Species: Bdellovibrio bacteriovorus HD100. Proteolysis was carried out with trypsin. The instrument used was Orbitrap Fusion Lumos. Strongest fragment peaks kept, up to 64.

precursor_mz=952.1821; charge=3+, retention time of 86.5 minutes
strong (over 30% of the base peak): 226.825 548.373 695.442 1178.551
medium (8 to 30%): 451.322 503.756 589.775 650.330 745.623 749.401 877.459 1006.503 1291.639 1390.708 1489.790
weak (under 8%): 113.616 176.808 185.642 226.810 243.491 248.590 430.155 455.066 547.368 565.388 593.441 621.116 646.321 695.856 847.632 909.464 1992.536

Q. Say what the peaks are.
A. 451.32 [y(1) +K(+304.21)], 548.37 [y(2) +P], 695.44 [y(3) +F], 650.33 [b(3) +(+304.21)-TED], 749.40 [b(4) +V], 877.46 [b(5) +Q], 1006.50 [b(6) +E], 1178.55 [b(8) +GD], 1291.64 [b(9) +L], 1390.71 [b(10) +V], 430.16 [QEGD internal]

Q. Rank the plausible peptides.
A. (+304.21)-TEDVQEGDLVVTGGLDNIFPK(+304.21)
Posterior probability: 99%
Competing matches: none

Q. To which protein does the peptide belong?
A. Cell shape-determining protein MreC (mreC, Q6MKE1), residues 249 to 269.

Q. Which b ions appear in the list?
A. b3, b4, b5, b6, b8, b9 and b10.